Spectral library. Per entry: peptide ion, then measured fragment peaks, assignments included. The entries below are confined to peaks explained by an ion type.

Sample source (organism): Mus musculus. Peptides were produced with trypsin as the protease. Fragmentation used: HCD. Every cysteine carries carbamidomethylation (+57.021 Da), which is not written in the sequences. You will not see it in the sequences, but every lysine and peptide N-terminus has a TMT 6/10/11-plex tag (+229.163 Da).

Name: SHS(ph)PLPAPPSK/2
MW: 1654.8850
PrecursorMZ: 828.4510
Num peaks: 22
110.071 310 imm H
230.170 431 intact tag
289.206 30 a1
317.201 118 b1
376.275 80 y1
426.265 31 a2
445.297 29 y2-H2O
454.262 118 b2
463.305 28 y2
523.283 556 b3-H3PO4
560.360 126 y3
621.364 130 y10-H3PO4++
657.412 978 y4
728.449 36 y5
733.417 110 b5-H3PO4
779.460 999 prec-H3PO4++
803.397 71 a5
825.502 372 y6
831.398 59 b5
901.507 125 b7-H3PO4
1035.634 186 y8
1241.717 59 y10-H3PO4
Conf.: near certain, 99%

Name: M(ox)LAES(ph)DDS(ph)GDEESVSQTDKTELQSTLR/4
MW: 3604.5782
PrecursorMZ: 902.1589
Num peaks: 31
101.071 89 imm Q
102.055 396 imm E
175.119 276 y1
230.170 448 intact tag
377.205 204 b1
426.291 88 b2-CH4SO
490.290 232 b2
497.328 161 b3-CH4SO
561.327 545 b3
604.341 101 y5
626.371 112 b4-CH4SO
652.890 367 y9++
653.392 380 y9++ M+1
690.366 144 b4
710.402 120 y10++
710.907 151 y10++ M+1
717.425 119 y6
760.927 230 y11++
761.429 381 y11++ M+1
824.958 105 y12++
846.469 104 y7
868.472 657 y13++
868.974 999 y13++ M+1
874.418 175 b6-H3PO4
918.008 177 y14++
961.525 317 y15++
962.024 708 y15++ M+1
1017.532 89 y16-NH3++
1018.041 140 y16-NH3++ M+1
1026.048 127 y16++
1026.548 262 y16++ M+1
Conf.: near certain, 98%

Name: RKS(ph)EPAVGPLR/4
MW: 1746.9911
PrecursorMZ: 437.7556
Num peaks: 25
112.087 174 imm R-NH3
158.092 124 y1-NH3
175.119 886 y1
193.131 212 y3++
193.639 105 b1++
230.170 302 intact tag
288.202 130 y2
304.180 66 b3+++
368.228 124 y3-NH3
379.545 210 b5+++
385.255 251 y3
403.225 150 b6+++
406.778 346 b3-H3PO4++
411.228 251 y8-NH3++
413.260 508 prec-H3PO4++++
413.511 259 prec-H3PO4++++ M+1
425.249 242 y4-NH3
442.277 999 y4
471.299 107 b4-H3PO4++
471.799 123 b4-H3PO4++ M+1
541.346 698 y5
555.346 261 b6-H3PO4++
612.382 241 y6
633.388 188 b8-H3PO4++
709.435 594 y7
Conf.: near certain, 99%

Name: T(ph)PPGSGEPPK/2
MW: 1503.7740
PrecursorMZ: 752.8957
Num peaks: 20
230.170 469 intact tag
376.275 363 y1
383.189 54 a1
411.184 583 b1
473.328 162 y2
499.279 25 y8++
525.230 151 internal PPGSGE
538.799 61 y9-H2O++
547.806 404 y9++
552.371 62 y3-H2O
570.381 999 y3
703.905 475 prec-H3PO4++
743.887 59 prec-H2O++
756.442 45 y5
837.427 73 b7-H3PO4
900.495 80 y7
979.536 54 y8-H2O
997.552 310 y8
1076.587 87 y9-H2O
1094.604 442 y9
Conf.: near certain, 99%

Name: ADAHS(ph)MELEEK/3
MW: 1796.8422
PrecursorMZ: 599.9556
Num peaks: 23
104.053 44 imm M
110.071 910 imm H
209.103 43 internal AH
230.170 414 intact tag
301.207 41 b1
312.668 231 b4++
347.179 999 b5-H3PO4++
376.276 331 y1
396.168 265 b5++
412.699 379 b6-H3PO4++
416.233 463 b2
477.221 502 b7-H3PO4++
487.272 458 b3
505.317 377 y2
526.208 151 b7++
567.297 161 prec-H3PO4+++
616.348 112 y3-H2O
624.328 53 b4
634.360 406 y3
747.445 375 y4
858.473 103 y5-H2O
876.481 154 y5
1076.545 37 y7-H3PO4
Conf.: near certain, 99%